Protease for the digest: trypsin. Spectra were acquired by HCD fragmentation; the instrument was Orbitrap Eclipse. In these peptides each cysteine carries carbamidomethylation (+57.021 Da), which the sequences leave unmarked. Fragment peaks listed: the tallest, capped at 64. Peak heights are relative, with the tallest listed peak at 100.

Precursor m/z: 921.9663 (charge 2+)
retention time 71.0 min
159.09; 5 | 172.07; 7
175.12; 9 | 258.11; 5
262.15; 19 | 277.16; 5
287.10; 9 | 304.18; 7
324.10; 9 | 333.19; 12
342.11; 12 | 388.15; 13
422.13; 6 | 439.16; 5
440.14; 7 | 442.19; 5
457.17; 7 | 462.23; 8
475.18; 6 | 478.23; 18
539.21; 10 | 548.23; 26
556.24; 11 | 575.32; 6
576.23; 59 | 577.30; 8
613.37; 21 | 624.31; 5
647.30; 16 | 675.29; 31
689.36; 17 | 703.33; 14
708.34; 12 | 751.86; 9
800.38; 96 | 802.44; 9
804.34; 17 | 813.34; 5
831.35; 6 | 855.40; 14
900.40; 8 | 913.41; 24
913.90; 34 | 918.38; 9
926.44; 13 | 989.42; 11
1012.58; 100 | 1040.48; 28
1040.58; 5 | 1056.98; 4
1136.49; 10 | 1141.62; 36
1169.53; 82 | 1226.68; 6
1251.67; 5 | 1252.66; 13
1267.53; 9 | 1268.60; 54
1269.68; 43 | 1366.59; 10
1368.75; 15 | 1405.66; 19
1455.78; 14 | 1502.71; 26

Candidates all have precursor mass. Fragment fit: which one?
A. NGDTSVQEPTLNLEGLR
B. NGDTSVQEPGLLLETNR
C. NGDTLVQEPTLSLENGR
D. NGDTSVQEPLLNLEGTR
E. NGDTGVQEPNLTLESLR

Candidate D, NGDTSVQEPLLNLEGTR. Matches (b and y ions) = 11 for A, 11 for B, 5 for C, 16 for D and 5 for E.

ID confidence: 99%
Labelled peaks: y1 +R = 175.12; y3 +GT = 333.19; y4 +E = 462.23; y5 +L = 575.32; y6 +N = 689.36; y7 +L = 802.44; y9 +PL = 1012.58; y10 +E = 1141.62; y11 +Q = 1269.68; y12 +V = 1368.75; y13 +S = 1455.78; b2 +NG = 172.07; b3 +D = 287.10; b4 +T = 388.15; b5 +S = 475.18; b8 +VQE = 831.35; y11-H2O = 1251.67; y11-NH3 = 1252.66; b5-H2O = 457.17; b6-H2O = 556.24; b8-H2O = 813.34